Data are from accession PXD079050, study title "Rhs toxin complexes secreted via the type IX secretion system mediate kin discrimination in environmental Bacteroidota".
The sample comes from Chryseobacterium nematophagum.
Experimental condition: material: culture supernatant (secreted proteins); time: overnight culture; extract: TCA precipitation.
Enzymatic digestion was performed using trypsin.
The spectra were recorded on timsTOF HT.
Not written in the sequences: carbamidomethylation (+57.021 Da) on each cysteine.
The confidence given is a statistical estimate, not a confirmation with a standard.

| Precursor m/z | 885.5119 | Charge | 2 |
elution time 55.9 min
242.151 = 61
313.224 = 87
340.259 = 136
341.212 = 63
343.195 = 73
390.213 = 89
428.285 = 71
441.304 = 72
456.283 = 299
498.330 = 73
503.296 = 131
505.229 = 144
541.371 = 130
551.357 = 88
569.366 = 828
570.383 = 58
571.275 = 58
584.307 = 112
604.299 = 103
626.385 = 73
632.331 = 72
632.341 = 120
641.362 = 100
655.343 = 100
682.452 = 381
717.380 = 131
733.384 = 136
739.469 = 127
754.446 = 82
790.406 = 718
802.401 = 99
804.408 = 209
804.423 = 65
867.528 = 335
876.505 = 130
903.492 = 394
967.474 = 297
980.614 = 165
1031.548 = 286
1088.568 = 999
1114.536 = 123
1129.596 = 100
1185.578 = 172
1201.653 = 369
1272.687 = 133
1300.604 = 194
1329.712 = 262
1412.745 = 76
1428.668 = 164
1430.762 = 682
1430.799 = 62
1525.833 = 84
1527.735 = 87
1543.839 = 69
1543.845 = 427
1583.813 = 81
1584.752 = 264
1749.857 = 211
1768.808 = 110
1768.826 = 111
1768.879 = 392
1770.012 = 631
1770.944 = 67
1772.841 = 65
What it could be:
1. ILITGALGQIGTELTNR (confidence 99%)
Mass error: +2.6 ppm | Matched intensity: 64% | Precursor neutral mass: 1769.009 Da | Residues the ladder does not order: T15-R17
Assignments: y10 (1088.568), b6 (569.366), y7 (790.406), y14 (1430.762), parent (1770.012), y15 (1543.845), y8 (903.492), b7 (682.452), y11 (1201.653), b9 (867.528), y9 (1031.548), y13 (1329.712), b10 (980.614), y6 (733.384), b3 (340.259), y12 (1272.687), y4 (503.296), parent-H2O^2 (876.505), a6 (541.371), b8 (739.469), y5 (632.341), y3 (390.213), b6-H2O (551.357), y15-H2O (1525.833), y14-H2O (1412.745), b5 (498.330), internal ITGA (343.195), b4 (441.304)
Likely interfering peptide: ALGVGADAFYSLVDNEK (2+), giving b3 (242.151), y4 (505.229), b7 (584.307), b8 (655.343), y6 (717.380), y7 (804.408), y8 (967.474), y9 (1114.536), y10 (1185.578), y11 (1300.604), y13 (1428.668), y14 (1527.735), y15 (1584.752)